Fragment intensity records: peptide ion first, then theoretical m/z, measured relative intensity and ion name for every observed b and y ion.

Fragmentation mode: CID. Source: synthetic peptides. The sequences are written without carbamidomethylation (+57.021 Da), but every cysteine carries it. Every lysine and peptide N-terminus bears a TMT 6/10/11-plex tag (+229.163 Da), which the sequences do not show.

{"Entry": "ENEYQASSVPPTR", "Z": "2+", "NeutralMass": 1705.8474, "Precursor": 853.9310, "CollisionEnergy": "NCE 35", "mz_array": [276.167, 328.690, 359.213, 372.206, 373.219, 470.272, 471.754, 473.256, 569.341, 602.298, 617.807, 656.373, 743.405, 765.362, 814.442, 893.420, 942.500, 964.457, 1051.489, 1105.564, 1138.521, 1234.606, 1237.590, 1334.643, 1348.649, 1532.743], "intensity_array": [3, 2, 16, 1, 3, 100, 2, 19, 17, 50, 1, 13, 22, 20, 35, 36, 23, 23, 21, 52, 38, 15, 62, 2, 39, 13], "assignment": ["y2", "y6 2+", "b1", "y7 2+", "y3", "y4", "y9 2+", "b2", "y5", "b3", "y11 2+", "y6", "y7", "b4", "y8", "b5", "y9", "b6", "b7", "y10", "b8", "y11", "b9", "b10", "y12", "b12"]}

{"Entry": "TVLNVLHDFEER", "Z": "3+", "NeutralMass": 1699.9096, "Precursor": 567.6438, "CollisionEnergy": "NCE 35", "mz_array": [175.119, 304.162, 331.218, 348.153, 416.683, 430.286, 433.204, 473.225, 503.816, 522.759, 543.370, 561.329, 579.781, 580.273, 634.864, 636.323, 657.413, 685.857, 695.299, 699.385, 756.482, 763.906, 832.358, 869.566, 945.442, 1044.511, 1158.554], "intensity_array": [6, 35, 2, 1, 72, 16, 6, 24, 30, 8, 18, 22, 3, 31, 14, 3, 76, 9, 64, 71, 75, 24, 100, 65, 16, 2, 1], "assignment": ["y1", "y2", "b1", "y5 2+", "y6 2+", "b2", "y3", "y7 2+", "b7 2+", "y8 2+", "b3", "b8 2+", "y9 2+", "y4", "b9 2+", "y10 2+", "b4", "y11 2+", "y5", "b10 2+", "b5", "b11 2+", "y6", "b6", "y7", "y8", "y9"]}

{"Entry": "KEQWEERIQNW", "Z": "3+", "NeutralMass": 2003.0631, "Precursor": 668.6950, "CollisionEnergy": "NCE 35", "mz_array": [205.097, 294.218, 319.140, 358.739, 423.217, 487.738, 515.808, 560.283, 580.329, 580.778, 587.428, 644.851, 716.471, 722.901, 779.443, 843.472, 844.529, 845.426, 900.494, 974.469, 1159.651, 1160.548, 1288.607, 1417.650], "intensity_array": [5, 14, 14, 82, 59, 5, 41, 23, 100, 50, 14, 45, 41, 41, 32, 77, 14, 68, 59, 27, 5, 23, 14, 5], "assignment": ["y1", "b1 2+", "y2", "b2 2+", "y6 2+", "y7 2+", "b4 2+", "y4", "b5 2+", "y8 2+", "b1", "b6 2+", "b2", "b7 2+", "b8 2+", "b9 2+", "b3", "y6", "b10 2+", "y7", "b5", "y8", "y9", "y10"]}

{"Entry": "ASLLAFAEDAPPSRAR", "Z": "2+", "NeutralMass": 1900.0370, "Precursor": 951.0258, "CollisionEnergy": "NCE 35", "mz_array": [301.207, 388.239, 501.323, 586.342, 614.407, 644.326, 683.395, 685.445, 700.868, 754.432, 757.410, 800.926, 828.451, 832.513, 863.970, 869.459, 903.550, 998.501, 1032.593, 1069.538, 1147.620, 1216.607, 1218.657, 1287.644, 1315.710, 1726.932], "intensity_array": [1, 3, 5, 2, 9, 1, 10, 11, 1, 82, 1, 2, 2, 9, 4, 9, 7, 2, 11, 2, 100, 2, 11, 2, 1, 3], "assignment": ["b1", "b2", "b3", "y5", "b4", "y12 2+", "y6", "b5", "y13 2+", "y7", "y14 2+", "y15 2+", "b14 2+", "b6", "b15 2+", "y8", "b7", "y9", "b8", "y10", "b9", "y11", "b10", "y12", "b11", "b15"]}

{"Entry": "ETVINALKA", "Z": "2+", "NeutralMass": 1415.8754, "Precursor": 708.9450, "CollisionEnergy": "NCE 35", "mz_array": [359.213, 447.313, 460.260, 559.329, 560.397, 631.434, 664.421, 672.413, 745.477, 786.456, 857.493, 858.561, 957.629, 970.577, 1058.677], "intensity_array": [15, 24, 16, 29, 19, 22, 100, 39, 44, 19, 27, 40, 14, 22, 34], "assignment": ["b1", "y2", "b2", "b3", "y3", "y4", "b8 2+", "b4", "y5", "b5", "b6", "y6", "y7", "b7", "y8"]}